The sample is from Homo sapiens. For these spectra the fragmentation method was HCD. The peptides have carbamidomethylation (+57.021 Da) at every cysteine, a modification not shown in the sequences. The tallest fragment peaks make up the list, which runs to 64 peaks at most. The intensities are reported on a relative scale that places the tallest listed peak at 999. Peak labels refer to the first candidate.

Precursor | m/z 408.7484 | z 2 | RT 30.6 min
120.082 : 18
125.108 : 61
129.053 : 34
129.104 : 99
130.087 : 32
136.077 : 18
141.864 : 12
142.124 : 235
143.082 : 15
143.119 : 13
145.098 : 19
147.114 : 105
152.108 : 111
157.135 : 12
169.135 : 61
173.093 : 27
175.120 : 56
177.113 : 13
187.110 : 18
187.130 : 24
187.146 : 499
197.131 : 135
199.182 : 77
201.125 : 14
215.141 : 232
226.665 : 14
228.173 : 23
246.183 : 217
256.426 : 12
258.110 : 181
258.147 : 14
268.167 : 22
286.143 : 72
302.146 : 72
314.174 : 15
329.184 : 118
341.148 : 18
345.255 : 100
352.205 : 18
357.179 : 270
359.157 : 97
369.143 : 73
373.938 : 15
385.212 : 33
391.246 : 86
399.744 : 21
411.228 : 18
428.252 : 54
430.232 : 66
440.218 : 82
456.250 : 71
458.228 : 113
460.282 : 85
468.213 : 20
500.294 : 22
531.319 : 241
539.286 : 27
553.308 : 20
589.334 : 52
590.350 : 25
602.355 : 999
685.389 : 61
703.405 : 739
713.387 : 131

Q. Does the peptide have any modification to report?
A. The answer is no.

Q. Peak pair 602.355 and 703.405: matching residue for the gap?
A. It works out to 101.050, which fits threonine (T) (residue mass 101.048).

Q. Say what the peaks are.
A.
m/z 147.114: y1+
m/z 246.183: y2+
m/z 345.255: y3+
m/z 460.282: y4+
m/z 531.319: y5+
m/z 602.355: y6+
m/z 703.405: y7+
m/z 352.205: y7++
m/z 215.141: b2+
m/z 129.104: y1-H2O+
m/z 130.087: y1-NH3+
m/z 228.173: y2-H2O+
m/z 685.389: y7-H2O+
m/z 197.131: b2-H2O+
m/z 268.167: b3-H2O+
m/z 553.308: b6-H2O+
m/z 187.146: a2+
m/z 399.744: precursor-H2O++
m/z 143.082: int AA
m/z 145.098: int TA-CO
m/z 173.093: int TA
m/z 258.110: int AAD
m/z 286.143: int ADV
m/z 314.174: int DVV
m/z 357.179: int AADV
m/z 359.157: int TAAD
m/z 385.212: int ADVV

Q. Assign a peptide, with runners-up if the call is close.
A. LTAADVVK
Confidence in the match: almost certain

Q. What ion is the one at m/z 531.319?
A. m/z 531.319, ion y5+, the last 5 residues (ADVVK), charge 1+.

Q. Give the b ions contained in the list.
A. b2.

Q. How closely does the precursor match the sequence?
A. The calculated m/z comes out at 408.7449, for an error of +8.5 ppm.